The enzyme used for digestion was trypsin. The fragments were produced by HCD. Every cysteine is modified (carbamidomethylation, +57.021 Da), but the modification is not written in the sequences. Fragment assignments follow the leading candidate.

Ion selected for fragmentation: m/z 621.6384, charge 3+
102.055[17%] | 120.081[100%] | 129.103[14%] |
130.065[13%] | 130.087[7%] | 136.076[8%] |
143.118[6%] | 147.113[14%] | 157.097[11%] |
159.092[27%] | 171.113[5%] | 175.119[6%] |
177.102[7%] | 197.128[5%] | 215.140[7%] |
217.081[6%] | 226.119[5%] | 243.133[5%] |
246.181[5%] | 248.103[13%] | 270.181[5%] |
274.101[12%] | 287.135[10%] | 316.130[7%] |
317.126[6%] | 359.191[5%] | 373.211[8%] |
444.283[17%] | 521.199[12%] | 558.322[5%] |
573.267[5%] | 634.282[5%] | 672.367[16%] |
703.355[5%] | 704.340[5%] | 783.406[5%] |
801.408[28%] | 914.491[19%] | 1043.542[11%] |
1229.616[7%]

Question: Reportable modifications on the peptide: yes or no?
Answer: Yes. Modification entry: carbamylation on the N-terminus.

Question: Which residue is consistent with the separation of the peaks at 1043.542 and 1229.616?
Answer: The distance between the peaks is 186.074, which fits the residue mass of tryptophan (W), 186.079.

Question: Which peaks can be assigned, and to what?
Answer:
147.11	y1
246.18	y2
444.28	y4
558.32	y5
672.37	y6
801.41	y7
914.49	y8
1043.54	y9
1229.62	y10
248.10	b2
521.20	b5
634.28	b6
129.10	y1-H2O
130.09	y1-NH3
783.41	y7-H2O
317.13	b3-H2O
143.12	int. GL-CO
171.11	int. GL
215.14	int. EI-CO
217.08	int. SE
243.13	int. EI
274.10	int. SEG
316.13	int. WE
102.06	imm(E)
120.08	imm(F)
159.09	imm(W)

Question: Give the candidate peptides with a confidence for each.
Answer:
  [Carbamyl]-GFSEGLWEIENNPTVK - secure

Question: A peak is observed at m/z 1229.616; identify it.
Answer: For m/z 1229.616, the assignment is y10: the last 10 residues (WEIENNPTVK), charge 1+.

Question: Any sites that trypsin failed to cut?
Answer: No.

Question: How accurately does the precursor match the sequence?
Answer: The computed m/z is 621.6355; the error is therefore +4.7 ppm.

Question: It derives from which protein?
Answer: Hepatoma-derived growth factor (HDGF, P51858), residues 81 to 96.